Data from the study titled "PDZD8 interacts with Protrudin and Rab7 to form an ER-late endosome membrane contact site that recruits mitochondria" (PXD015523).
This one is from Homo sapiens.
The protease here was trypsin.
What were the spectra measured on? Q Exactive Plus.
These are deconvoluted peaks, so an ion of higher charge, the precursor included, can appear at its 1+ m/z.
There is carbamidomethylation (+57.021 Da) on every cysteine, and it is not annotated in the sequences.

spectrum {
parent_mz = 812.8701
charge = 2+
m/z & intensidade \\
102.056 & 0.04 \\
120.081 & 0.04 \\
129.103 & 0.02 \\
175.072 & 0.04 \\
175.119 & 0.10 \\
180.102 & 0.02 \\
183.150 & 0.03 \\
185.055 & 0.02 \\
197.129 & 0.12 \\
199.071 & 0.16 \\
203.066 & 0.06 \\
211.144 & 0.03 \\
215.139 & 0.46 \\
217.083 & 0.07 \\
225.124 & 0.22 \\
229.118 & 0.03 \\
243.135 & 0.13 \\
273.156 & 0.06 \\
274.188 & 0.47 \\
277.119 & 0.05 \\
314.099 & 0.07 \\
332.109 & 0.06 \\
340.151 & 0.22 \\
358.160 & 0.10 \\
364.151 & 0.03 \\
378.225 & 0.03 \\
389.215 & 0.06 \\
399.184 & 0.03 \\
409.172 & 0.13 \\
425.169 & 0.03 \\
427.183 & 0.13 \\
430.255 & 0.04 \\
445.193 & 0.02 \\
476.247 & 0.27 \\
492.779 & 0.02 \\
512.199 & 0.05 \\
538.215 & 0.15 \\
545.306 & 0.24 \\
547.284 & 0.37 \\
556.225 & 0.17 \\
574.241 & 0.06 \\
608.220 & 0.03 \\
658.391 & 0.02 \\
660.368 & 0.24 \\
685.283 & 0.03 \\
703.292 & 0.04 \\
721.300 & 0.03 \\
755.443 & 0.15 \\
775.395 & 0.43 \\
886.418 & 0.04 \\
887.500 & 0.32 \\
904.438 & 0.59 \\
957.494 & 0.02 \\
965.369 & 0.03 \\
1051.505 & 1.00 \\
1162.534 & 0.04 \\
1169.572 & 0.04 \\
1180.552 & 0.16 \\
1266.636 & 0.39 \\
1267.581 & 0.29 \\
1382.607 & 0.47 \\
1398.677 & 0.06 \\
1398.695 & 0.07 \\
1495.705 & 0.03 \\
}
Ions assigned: y1 = 175.12 | y2 = 274.19 | y3 = 389.22 | y4 = 476.25 | y5 = 547.28 | y6 = 660.37 | y7 = 775.40 | y8 = 904.44 | y9 = 1051.51 | y10 = 1180.55 | y11 = 1267.58 | y12 = 1382.61 | y13 = 1495.71 | b2 = 243.14 | b3 = 358.16 | b4 = 445.19 | b5 = 574.24 | b6 = 721.30 | b8 = 965.37 | y10-H2O = 1162.53 | b2-H2O = 225.12 | b3-H2O = 340.15 | b4-H2O = 427.18 | b5-H2O = 556.23 | b6-H2O = 703.29 | a1 = 102.06 | a2 = 215.14 | internal DS-CO = 175.07 | internal DS-H2O = 185.06 | internal SE-H2O = 199.07 | internal DS = 203.07 | internal SE = 217.08 | internal LD = 229.12 | internal EF = 277.12 | internal DSE-H2O = 314.10 | internal DSE = 332.11 | internal SEF = 364.15 | Imm-F = 120.08
Putative peptide: ELDSEFEDLASDVR
Chance of being right: 0.99
Close rivals: -
Calculated mass: 1623.7264 Da | Mass error: -0.5 ppm | Share of listed intensity explained: 76% | Bond coverage: 13 of 13 | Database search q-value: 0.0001 | Protein match: PDZ domain-containing protein 8 (PDZD8, Q8NEN9) | Residues: 493-506 | Stretches of unproven order: none